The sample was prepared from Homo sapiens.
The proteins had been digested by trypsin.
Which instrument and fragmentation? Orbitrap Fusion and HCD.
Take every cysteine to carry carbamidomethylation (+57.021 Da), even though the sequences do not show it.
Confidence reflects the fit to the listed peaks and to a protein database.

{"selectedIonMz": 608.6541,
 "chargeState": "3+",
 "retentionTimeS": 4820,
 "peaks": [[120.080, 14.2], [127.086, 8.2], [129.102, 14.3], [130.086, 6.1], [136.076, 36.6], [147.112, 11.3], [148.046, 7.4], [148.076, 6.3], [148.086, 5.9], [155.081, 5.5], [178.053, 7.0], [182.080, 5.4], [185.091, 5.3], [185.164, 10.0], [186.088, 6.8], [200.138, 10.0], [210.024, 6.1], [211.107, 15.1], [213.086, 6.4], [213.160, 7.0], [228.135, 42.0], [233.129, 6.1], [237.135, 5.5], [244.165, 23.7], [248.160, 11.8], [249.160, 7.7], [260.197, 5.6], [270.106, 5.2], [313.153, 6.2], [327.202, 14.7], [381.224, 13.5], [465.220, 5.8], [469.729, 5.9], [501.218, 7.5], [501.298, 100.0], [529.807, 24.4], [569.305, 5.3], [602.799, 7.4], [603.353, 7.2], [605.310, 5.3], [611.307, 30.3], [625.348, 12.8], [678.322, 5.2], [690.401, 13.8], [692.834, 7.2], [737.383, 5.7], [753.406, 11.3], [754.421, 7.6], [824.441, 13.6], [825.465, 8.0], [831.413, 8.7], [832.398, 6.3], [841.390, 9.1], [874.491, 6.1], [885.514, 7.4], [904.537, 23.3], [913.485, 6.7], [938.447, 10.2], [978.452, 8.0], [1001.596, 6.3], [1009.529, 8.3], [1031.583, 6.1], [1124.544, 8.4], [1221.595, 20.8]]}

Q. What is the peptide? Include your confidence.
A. VQVLYPDGQAQMIHPK
Estimated confidence: confident

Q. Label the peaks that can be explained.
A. 147.112 y1 | 244.165 y2 | 381.224 y3 | 625.348 y5 | 753.406 y6 | 824.441 y7 | 1009.529 y9 | 1124.544 y10 | 1221.595 y11 | 611.307 y11++ | 692.834 y12++ | 228.135 b2 | 327.202 b3 | 603.353 b5 | 129.102 y1-H2O | 130.086 y1-NH3 | 602.799 y11-NH3++ | 211.107 b2-NH3 | 200.138 a2 | 270.106 int PDG | 136.076 imm(Y)

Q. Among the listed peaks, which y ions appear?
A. y1, y2, y3, y5, y6, y7, y9, y10, y11 and y12.

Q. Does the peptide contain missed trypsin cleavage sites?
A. No site was missed.

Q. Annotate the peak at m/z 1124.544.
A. The annotation at m/z 1124.544 is y10, which stands for the last 10 residues (DGQAQMIHPK), charge 1+.